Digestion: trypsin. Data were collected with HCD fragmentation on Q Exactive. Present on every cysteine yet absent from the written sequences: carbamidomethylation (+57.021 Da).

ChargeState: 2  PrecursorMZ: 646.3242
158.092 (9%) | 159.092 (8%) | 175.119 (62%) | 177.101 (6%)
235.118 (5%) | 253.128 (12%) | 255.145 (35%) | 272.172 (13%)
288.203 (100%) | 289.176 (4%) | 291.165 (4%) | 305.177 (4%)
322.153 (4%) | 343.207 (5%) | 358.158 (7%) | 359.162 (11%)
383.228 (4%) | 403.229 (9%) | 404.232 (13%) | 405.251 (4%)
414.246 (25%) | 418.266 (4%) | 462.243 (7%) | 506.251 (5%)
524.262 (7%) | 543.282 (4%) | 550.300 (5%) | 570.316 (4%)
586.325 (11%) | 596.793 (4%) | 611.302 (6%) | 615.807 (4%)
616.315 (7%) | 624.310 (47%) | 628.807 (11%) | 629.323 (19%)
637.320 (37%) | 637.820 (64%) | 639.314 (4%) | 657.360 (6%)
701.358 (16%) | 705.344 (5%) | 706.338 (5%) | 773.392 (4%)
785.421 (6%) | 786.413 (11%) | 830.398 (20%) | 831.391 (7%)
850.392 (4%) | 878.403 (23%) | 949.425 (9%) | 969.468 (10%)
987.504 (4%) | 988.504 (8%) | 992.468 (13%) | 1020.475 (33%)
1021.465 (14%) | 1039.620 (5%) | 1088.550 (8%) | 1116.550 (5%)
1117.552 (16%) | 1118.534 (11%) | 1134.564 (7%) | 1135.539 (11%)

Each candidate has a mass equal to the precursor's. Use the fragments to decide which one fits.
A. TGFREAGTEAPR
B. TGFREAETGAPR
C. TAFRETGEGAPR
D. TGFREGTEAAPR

D, sequence TGFREGTEAAPR.

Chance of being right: 99%
Fragment matches:
y1-17: 158.092
y1: 175.119
y2-17: 255.145
y2: 272.172
y3: 343.207
y4: 414.246
b4: 462.243
y5: 543.282
precursor-18^2+: 637.320
y7: 701.358
y8: 830.398
b8: 878.403
b9: 949.425
y9-17: 969.468
b10: 1020.475
y10-17: 1116.550